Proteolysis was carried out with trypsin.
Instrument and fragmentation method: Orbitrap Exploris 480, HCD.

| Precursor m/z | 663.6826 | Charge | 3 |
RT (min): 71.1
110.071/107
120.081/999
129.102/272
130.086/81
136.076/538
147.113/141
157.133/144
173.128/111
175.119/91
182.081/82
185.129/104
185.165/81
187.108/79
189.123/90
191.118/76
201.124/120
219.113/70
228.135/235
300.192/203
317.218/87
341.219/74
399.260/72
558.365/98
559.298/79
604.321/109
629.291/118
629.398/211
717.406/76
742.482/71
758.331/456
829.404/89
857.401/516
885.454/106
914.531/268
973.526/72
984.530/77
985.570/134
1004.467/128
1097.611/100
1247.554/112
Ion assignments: 147.113: y(1) +K, 317.218: y(3) +GL, 558.365: y(6) +AAV, 629.398: y(7) +A, 742.482: y(8) +I, 914.531: y(10) +GD, 985.570: y(11) +A, 629.291: b(5), 758.331: b(6) +E, 857.401: b(7) +V, 1004.467: b(8) +F, 1247.554: b(11) +AGD, 129.102: y(1)-H2O, 130.086: y(1)-NH3, 300.192: y(3)-NH3, 399.260: y(4)-NH3, 829.404: a(7), 157.133: internal-IA-CO, 185.129: internal-IA, 191.118: internal-FA-CO, 219.113: internal-FA, 228.135: internal-AVG, 341.219: internal-AVGL, 120.081: imm. F
Likeliest peptide: REEVDEVFAGDIAAAVGLK
P(correct): 99%
Mods: none
Theoretical neutral mass: 1988.0215 Da
Precursor mass error: +2.3 ppm
Intensity explained: 71%
Order not fixed by the main ion series: R1-D5, G10-D11, A14-V16, G17-L18